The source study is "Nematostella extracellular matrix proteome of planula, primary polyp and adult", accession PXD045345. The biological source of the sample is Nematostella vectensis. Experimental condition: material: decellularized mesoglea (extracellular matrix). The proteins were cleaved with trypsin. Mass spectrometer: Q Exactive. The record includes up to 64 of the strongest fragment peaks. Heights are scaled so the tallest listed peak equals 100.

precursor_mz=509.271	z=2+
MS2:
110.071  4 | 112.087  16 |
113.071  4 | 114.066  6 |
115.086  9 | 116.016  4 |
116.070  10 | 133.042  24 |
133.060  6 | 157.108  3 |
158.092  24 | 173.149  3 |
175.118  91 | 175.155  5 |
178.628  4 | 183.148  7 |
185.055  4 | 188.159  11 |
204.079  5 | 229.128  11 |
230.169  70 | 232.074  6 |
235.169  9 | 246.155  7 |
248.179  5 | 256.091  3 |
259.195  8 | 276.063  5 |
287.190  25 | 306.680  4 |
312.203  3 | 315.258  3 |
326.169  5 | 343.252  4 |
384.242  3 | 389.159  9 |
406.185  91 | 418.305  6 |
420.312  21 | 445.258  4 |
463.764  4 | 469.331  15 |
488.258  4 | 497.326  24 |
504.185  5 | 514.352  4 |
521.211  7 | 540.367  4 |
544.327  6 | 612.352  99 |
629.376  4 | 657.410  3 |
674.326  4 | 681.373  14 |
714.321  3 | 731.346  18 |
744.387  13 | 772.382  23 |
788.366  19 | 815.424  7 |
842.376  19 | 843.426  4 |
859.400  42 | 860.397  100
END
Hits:
  [+229.1629]-GPIDC[+57.0215]AR | 99%
Bond coverage: 6 of 6; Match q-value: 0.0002; Precursor neutral mass: 1016.527 Da; Order taken from the database: none
Assigned peaks:
175.118 y1 +R
246.155 y2 +A
406.185 y3 +C[+57.0215]
521.211 y4 +D
731.346 y6 +PI
287.190 b1 +[+229.1629]-G
384.242 b2 +P
497.326 b3 +I
612.352 b4 +D
772.382 b5 +C[+57.0215]
843.426 b6 +A
157.108 y1-H2O
158.092 y1-NH3
229.128 y2-NH3
389.159 y3-NH3
504.185 y4-NH3
714.321 y6-NH3
259.195 a1
469.331 a3
744.387 a5
815.424 a6
204.079 internal C[+57.0215]A-CO
232.074 internal C[+57.0215]A
276.063 internal DC[+57.0215]
326.169 internal PID
112.087 R-NH3 immonium
133.042 C(cam) immonium
230.169 intact tag